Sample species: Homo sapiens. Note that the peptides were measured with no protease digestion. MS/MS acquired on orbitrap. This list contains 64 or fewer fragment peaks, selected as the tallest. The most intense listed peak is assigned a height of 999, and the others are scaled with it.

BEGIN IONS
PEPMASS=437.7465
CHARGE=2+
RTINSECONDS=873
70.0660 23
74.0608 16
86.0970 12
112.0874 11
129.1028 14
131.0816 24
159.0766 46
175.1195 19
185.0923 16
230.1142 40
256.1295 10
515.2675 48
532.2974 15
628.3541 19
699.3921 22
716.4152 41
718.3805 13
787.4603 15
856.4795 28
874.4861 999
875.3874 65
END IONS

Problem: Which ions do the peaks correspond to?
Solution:
874.4861 prec
515.2675 y5-NH3
159.0766 b2
716.4152 y7
230.1142 b3
131.0816 a2
699.3921 y7-NH3
628.3541 y6-NH3
175.1195 y1
532.2974 y5
787.4603 y8
86.0970 immonium L/I
112.0874 immonium R-NH3

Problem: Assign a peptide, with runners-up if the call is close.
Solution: SAALGSRGR
Estimated confidence: 0.99